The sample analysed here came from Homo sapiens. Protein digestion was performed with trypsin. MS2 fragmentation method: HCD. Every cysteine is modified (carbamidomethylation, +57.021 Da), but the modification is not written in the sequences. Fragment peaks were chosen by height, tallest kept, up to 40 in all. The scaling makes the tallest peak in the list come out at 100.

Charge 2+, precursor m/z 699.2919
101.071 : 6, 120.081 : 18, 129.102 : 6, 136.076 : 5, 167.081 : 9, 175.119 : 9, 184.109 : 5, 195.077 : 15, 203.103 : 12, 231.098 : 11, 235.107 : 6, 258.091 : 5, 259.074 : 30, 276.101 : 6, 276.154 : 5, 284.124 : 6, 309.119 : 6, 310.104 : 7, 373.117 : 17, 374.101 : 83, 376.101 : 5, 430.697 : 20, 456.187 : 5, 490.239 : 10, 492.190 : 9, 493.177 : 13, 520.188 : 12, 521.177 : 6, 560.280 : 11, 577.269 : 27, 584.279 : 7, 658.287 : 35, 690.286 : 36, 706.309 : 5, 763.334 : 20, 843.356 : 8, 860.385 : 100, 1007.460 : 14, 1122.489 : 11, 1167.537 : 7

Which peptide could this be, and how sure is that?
{"QM(ox)DFPGESSNNR": "99%"}

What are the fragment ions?
* 175.119 = y(1)
* 490.239 = y(4)
* 577.269 = y(5)
* 706.309 = y(6)
* 763.334 = y(7)
* 860.385 = y(8)
* 430.697 = y(8)^2
* 1007.460 = y(9)
* 1122.489 = y(10)
* 276.101 = b(2)
* 843.356 = y(8)-17
* 258.091 = b(2)-18
* 259.074 = b(2)-17
* 373.117 = b(3)-18
* 374.101 = b(3)-17
* 520.188 = b(4)-18
* 521.177 = b(4)-17
* 101.071 = a(1)
* 690.286 = precursor-18^2
* 284.124 = internal-PGE
* 120.081 = F immonium

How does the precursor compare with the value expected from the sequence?
Calculated m/z 699.2911 implies an error of +1.1 ppm.

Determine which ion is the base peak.
The annotation at m/z 860.385 is y(8), which stands for the last 8 residues (PGESSNNR), charge 1+.

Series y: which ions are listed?
y1, y4, y5, y6, y7, y8, y9 and y10.